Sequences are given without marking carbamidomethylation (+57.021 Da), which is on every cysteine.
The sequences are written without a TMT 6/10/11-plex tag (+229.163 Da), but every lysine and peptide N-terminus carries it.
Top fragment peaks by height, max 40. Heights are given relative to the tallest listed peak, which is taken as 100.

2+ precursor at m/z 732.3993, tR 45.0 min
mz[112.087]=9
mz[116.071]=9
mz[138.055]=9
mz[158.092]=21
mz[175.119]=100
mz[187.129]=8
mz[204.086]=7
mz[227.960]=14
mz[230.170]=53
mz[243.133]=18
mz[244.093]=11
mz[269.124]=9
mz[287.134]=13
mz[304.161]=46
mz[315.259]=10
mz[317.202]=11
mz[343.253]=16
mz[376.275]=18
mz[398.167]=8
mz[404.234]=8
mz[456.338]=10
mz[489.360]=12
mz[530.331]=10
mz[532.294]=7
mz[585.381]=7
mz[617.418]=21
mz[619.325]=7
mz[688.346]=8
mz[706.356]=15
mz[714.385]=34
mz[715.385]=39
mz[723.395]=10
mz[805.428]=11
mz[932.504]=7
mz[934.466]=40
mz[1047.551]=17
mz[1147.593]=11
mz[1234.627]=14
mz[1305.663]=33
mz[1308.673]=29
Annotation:
  175.119 y1 +R
  304.161 y2 +E
  530.331 y4 +II
  932.504 y8
  1147.593 y10 +SQ
  317.202 b1 +S
  404.234 b2 +S
  532.294 b3 +Q
  619.325 b4 +S
  706.356 b5 +S
  805.428 b6 +V
  934.466 b7 +E
  1047.551 b8 +I
  158.092 y1-NH3
  287.134 y2-NH3
  688.346 b5-H2O
  723.395 prec-H2O++
  243.133 EI internal
  112.087 immonium R-NH3
  230.170 intact tag
Peptide call: SSQSSVEIIER - high, 99%
PTMs: only the fixed ones
Formula: C58[13C]4H107N16[15N]O23
Calculated mass: 1462.7830 Da
Share of listed intensity explained: 57%
Observed mass: 1462.784 Da
Order taken from the database: none

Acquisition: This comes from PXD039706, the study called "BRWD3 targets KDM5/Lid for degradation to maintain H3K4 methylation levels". Source organism: Drosophila melanogaster. Recorded for this sample: material: embryos; time: 18-24 h after egg laying; extract: anti-HA immunoprecipitation; mixed conditions: BRWD3-HA IP and Oregon-R control IP, 3 replicates each. Digestion was done with trypsin. Note that the data were acquired on Orbitrap Fusion with HCD fragmentation.